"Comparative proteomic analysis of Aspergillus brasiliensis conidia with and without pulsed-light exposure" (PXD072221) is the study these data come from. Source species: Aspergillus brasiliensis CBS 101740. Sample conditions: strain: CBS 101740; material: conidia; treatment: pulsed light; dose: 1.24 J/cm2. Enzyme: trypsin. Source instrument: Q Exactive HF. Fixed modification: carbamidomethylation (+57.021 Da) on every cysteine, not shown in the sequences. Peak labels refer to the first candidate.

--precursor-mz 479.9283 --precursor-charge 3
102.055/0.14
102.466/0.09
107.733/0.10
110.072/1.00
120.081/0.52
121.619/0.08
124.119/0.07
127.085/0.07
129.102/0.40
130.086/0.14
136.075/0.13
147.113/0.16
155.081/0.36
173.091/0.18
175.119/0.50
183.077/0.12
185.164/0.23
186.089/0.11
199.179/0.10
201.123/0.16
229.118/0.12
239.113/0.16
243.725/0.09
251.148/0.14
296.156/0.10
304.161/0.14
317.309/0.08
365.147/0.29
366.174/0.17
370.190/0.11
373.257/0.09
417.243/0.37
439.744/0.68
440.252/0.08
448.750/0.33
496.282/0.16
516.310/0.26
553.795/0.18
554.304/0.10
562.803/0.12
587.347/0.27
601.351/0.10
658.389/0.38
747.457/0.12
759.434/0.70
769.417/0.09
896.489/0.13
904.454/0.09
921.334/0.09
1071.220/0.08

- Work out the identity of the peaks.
  y1 (175.119), y2 (304.161), y3 (417.243), y4 (516.310), y5 (587.347), y6 (658.389), y7 (759.434), y8 (896.489), y8²⁺ (448.750), y10²⁺ (562.803), y8-H2O²⁺ (439.744), y9-H2O²⁺ (496.282), y10-H2O²⁺ (553.795), b2-H2O (183.077), b3-H2O (296.156), b9-H2O (904.454), a1 (102.055), a2 (173.091), int. LD-CO (201.123), int. LD (229.118), int. HT (239.113), int. IH (251.148), int. DIH (366.174), immonium H (110.072)

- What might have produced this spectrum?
  EALDIHTAAVIER
Estimated probability: 99%
Alternative assignments: none found

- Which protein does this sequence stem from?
  Sphingolipid long chain base-responsive protein LSP1 (ASPBRDRAFT_25232, A0A1L9V0Y8), residues 551 to 563.

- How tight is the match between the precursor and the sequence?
  The error is +0.5 ppm relative to the theoretical m/z of 479.9281.

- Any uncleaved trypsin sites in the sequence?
  Missed cleavages: none.

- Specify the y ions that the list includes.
  y1, y2, y3, y4, y5, y6, y7, y8 and y10.